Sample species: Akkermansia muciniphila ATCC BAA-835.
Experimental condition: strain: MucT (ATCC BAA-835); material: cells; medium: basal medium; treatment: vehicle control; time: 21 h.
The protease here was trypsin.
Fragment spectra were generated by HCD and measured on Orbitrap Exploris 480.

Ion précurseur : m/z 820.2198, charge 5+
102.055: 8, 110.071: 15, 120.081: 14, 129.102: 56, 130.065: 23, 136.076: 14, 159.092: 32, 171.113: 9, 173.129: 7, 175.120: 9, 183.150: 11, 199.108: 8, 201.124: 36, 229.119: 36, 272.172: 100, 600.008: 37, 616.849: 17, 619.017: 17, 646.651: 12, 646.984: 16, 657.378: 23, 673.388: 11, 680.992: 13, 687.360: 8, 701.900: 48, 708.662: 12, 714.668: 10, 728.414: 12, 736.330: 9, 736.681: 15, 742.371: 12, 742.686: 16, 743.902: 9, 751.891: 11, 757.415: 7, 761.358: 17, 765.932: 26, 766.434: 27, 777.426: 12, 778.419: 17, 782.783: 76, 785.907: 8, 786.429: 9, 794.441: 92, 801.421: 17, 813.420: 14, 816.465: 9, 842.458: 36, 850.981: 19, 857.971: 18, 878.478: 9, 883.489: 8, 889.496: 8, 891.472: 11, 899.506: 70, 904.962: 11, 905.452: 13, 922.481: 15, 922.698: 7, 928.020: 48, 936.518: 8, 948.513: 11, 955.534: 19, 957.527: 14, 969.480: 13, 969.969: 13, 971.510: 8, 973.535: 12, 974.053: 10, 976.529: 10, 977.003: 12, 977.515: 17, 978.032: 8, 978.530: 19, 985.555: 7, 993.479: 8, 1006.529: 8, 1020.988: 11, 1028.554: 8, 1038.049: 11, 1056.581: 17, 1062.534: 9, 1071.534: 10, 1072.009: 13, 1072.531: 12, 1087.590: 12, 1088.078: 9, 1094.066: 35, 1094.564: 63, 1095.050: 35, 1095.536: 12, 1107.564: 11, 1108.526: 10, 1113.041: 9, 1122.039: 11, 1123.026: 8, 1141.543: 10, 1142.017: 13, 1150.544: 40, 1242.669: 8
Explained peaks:
| m/z | ion |
|---|---|
| 175.120 | y1 +R |
| 616.849 | y12 2+ |
| 673.388 | y13 2+ +I |
| 701.900 | y14 2+ +G |
| 765.932 | y15 2+ +Q |
| 794.441 | y16 2+ +G |
| 850.981 | y17 2+ +L |
| 899.506 | y18 2+ +P |
| 600.008 | y18 3+ |
| 928.020 | y19 2+ +G |
| 619.017 | y19 3+ |
| 978.530 | y20 2+ +T |
| 778.419 | b8 |
| 904.962 | b17 2+ |
| 969.480 | b18 2+ +E |
| 646.651 | b18 3+ |
| 1020.988 | b19 2+ +C |
| 680.992 | b19 3+ |
| 714.668 | b20 3+ +T |
| 1122.039 | b21 2+ +T |
| 1150.544 | b22 2+ +G |
| 757.415 | y15-NH3 2+ |
| 842.458 | y17-NH3 2+ |
| 1141.543 | b22-H2O 2+ |
| 1142.017 | b22-NH3 2+ |
| 102.055 | imm(E) |
| 110.071 | imm(H) |
| 120.081 | imm(F) |
| 646.984 | b18 3+ M+1 |
| 766.434 | y15 2+ M+1 |
Candidates:
- KGSITPGHPEFRDTEGVECTTGPLGQGIANAVGFALSARR: probable, 90%
Modifications: none
Formula: C176H282N54O57S
Calculated mass: 4096.0549 Da
Precursor error: +1.9 ppm
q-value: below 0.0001
From protein: Transketolase (Amuc_0530, B2UNZ8)
Residues: 105-144
Taxon: Akkermansia muciniphila